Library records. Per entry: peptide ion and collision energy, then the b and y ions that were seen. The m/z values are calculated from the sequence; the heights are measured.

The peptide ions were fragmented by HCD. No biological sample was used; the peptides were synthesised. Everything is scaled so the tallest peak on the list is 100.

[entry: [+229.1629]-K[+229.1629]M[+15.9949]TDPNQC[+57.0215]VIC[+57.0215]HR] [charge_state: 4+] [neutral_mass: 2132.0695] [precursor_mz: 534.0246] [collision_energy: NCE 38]
|Product m/z|abundance|ion|
|:---|:---|:---|
|175.119|14|y1|
|236.608|1|y3^2+|
|293.150|5|y4^2+|
|294.218|2|b1^2+|
|312.178|7|y2|
|342.684|1|y5^2+|
|367.735|6|b2^2+|
|418.259|4|b3^2+|
|422.699|2|y6^2+|
|472.209|31|y3|
|475.773|100|b4^2+|
|524.299|9|b5^2+|
|581.321|35|b6^2+|
|585.293|48|y4|
|592.277|2|y9^2+|
|645.350|16|b7^2+|
|684.361|25|y5|
|725.365|6|b8^2+|
|844.392|16|y6|
|950.538|1|b4|
|972.450|2|y7|
END

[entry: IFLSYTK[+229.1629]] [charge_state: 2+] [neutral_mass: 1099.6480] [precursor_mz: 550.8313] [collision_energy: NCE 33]
|Product m/z|abundance|ion|
|:---|:---|:---|
|261.160|93|b2|
|374.244|10|b3|
|376.276|31|y1|
|420.755|2|y5^2+|
|477.323|66|y2|
|640.387|57|y3|
|727.419|100|y4|
|840.503|64|y5|
|987.571|5|y6|
END

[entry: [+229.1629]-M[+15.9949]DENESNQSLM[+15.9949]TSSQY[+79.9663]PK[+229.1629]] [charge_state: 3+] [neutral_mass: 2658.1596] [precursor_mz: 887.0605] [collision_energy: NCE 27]
|Product m/z|abundance|ion|
|:---|:---|:---|
|376.276|6|y1|
|377.206|3|b1|
|422.712|7|y4^2+|
|466.228|9|y5^2+|
|473.328|100|y2|
|509.744|7|y6^2+|
|560.268|6|y7^2+|
|621.275|3|b3|
|633.786|11|y8^2+|
|690.328|6|y9^2+|
|716.358|35|y3|
|733.844|4|y10^2+|
|735.318|5|b4|
|844.417|5|y4|
|854.894|5|y12^2+|
|864.361|14|b5|
|931.449|30|y5|
|951.393|10|b6|
|1018.481|27|y6|
|1065.436|15|b7|
|1119.528|23|y7|
|1193.494|20|b8|
|1266.564|10|y8|
|1280.526|15|b9|
|1379.648|3|y9|
|1393.610|19|b10|
|1540.646|9|b11|
|1641.693|2|b12|
END

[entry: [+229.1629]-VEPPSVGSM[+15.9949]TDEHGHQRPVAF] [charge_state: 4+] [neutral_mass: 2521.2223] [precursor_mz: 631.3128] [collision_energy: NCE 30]
|Product m/z|abundance|ion|
|:---|:---|:---|
|166.086|7|y1|
|329.239|10|b1|
|433.245|9|y4|
|458.281|89|b2|
|524.775|6|y9^2+|
|543.248|4|y14^3+|
|555.334|44|b3|
|562.255|9|y15^3+|
|646.810|5|y11^2+|
|688.990|2|y19^3+|
|697.334|20|y12^2+|
|717.404|7|y6|
|739.419|59|b5|
|770.852|15|y13^2+|
|814.368|21|y14^2+|
|838.487|9|b6|
|842.878|100|y15^2+|
|892.413|12|y16^2+|
|911.485|7|y8|
|935.929|15|y17^2+|
|1048.544|4|y9|
END

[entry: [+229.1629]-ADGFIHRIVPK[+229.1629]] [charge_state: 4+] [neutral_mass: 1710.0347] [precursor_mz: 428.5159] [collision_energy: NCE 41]
|Product m/z|abundance|ion|
|:---|:---|:---|
|237.168|14|y2^2+|
|301.207|13|b1|
|342.861|13|b7^3+|
|376.276|56|y1|
|416.234|67|b2|
|421.295|7|y5^2+|
|435.737|4|b6^2+|
|473.256|100|b3|
|473.328|97|y2|
|489.824|38|y6^2+|
|513.788|32|b7^2+|
|546.366|13|y7^2+|
|570.330|4|b8^2+|
|572.397|6|y3|
|619.900|1|y8^2+|
|620.324|61|b4|
|648.411|1|y9^2+|
|685.481|6|y4|
|733.408|21|b5|
|870.467|5|b6|
END